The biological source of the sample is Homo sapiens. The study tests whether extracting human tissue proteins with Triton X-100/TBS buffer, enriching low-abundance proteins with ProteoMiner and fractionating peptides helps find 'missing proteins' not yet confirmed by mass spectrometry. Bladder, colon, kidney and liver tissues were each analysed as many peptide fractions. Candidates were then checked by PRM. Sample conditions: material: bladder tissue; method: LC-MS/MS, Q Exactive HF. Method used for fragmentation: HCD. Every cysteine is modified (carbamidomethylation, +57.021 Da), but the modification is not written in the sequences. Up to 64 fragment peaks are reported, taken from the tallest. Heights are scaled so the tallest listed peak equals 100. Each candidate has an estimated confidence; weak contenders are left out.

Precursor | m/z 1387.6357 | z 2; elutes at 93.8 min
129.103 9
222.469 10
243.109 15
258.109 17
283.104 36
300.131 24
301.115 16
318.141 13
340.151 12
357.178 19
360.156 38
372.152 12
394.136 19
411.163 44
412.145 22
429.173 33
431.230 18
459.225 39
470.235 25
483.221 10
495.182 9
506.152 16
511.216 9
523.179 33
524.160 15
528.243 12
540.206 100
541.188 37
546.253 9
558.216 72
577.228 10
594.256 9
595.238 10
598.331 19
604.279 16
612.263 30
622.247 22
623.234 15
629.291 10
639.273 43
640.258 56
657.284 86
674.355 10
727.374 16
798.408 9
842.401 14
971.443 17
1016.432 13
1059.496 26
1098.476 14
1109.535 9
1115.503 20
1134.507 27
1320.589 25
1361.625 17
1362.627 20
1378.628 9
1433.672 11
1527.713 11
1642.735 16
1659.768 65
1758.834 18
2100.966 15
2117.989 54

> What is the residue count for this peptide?
Peptide length = 23 residues.

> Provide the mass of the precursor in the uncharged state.
Multiplying (m/z − 1.00728) by 2 gives a neutral mass of 2773.257 Da.

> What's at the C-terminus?
Asparagine, N.

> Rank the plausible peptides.
EGNQEVPFDVPELWYEDEKHSLN 99%

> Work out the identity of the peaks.
243.109 (int. NQ), 258.109 (int. QE), 283.104 (b_3-H2O+), 300.131 (int. GNQ), 301.115 (b_3+), 357.178 (int. QEV), 360.156 (int. PFD), 372.152 (int. NQE), 411.163 (b_4-H2O+), 412.145 (b_4-NH3+), 429.173 (b_4+), 459.225 (int. VPFD), 470.235 (y_4+), 540.206 (b_5-H2O+), 541.188 (b_5-NH3+), 558.216 (b_5+), 598.331 (y_5+), 629.291 (a_6+), 639.273 (b_6-H2O+), 640.258 (b_6-NH3+), 657.284 (b_6+), 727.374 (y_6+), 842.401 (y_7+), 971.443 (y_8+), 1016.432 (b_9+), 1059.496 (y_17++), 1098.476 (b_10-NH3+), 1115.503 (b_10+), 1134.507 (y_9+), 1320.589 (y_10+), 1378.628 (precursor-H2O++), 1433.672 (y_11+), 1642.735 (y_13-NH3+), 1659.768 (y_13+), 1758.834 (y_14+), 2100.966 (y_17-NH3+), 2117.989 (y_17+)

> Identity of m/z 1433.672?
For m/z 1433.672, the assignment is y_11+: the last 11 residues (LWYEDEKHSLN), charge 1+.

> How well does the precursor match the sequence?
The theoretical m/z is 1387.6327, which gives an error of +2.2 ppm.

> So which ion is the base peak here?
That peak, m/z 540.206, is b_5-H2O+: the first 5 residues (EGNQE), charge 1+ after loss of water.

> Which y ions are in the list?
y4, y5, y6, y7, y8, y9, y10, y11, y13, y14 and y17.